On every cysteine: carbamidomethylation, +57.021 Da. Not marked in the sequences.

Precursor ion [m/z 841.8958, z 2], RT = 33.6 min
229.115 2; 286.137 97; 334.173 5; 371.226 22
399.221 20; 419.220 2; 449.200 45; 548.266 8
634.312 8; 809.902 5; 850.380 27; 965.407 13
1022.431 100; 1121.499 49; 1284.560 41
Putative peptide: IDGLYVGDSEGSAGAGSK 99%
Molecular formula: C70H111N19O29; Calculated monoisotopic mass: 1681.7795 Da; Mass error: -1.5 ppm; Cleavages seen: 9 of 17; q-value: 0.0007; Stretches of unproven order: I1-D2, S9-E10, G11-A13, G14-K18
Peaks accounted for:
1022.431: y12+
286.137: b3+
1121.499: y13+
449.200: int DGLY
1284.560: y14+
850.380: y10+
371.226: a4+
399.221: b4+
965.407: y11+
634.312: y8+
334.173: int GLY
419.220: y5+
229.115: b2+

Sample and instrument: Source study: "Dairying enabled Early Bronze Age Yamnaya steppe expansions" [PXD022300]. Experimental condition: organism: Homo sapiens; material: dental calculus (ancient). Digestion: trypsin. Recorded on Q Exactive HF.